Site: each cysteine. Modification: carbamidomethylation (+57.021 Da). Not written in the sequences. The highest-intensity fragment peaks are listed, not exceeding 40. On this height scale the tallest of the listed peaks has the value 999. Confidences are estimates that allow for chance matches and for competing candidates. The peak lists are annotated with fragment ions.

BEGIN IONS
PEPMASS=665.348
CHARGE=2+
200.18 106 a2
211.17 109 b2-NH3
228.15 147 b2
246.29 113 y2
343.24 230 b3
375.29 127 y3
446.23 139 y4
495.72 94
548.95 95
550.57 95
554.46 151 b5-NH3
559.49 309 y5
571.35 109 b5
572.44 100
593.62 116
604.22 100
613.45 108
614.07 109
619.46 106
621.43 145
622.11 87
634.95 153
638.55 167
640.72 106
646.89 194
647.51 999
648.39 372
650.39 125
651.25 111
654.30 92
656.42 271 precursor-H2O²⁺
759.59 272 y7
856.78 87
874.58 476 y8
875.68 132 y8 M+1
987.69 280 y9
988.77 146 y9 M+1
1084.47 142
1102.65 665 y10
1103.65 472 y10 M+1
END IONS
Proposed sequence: NLDLDSIIAEVQ - 99%
Chemical formula: C57H96N14O22
Calculated monoisotopic mass: 1328.6824 Da
Matched intensity: 53%
Bonds covered: 8 of 11
Protein: Keratin, type II cytoskeletal 2 epidermal (Krt2, Q3TTY5)
Position in protein: 363-374
Species: Mus musculus
Precursor neutral mass: 1328.681 Da
Peptide ends: one end was not made by the enzyme

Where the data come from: Sample species: Mus musculus. Sample details: strain: Neuro2A; material: cells; extract: anti-FLAG immunoprecipitate. Digestion of the proteins employed trypsin. Acquisition was done on LTQ Orbitrap. Fragment masses are of low resolution, good to about 0.5 m/z.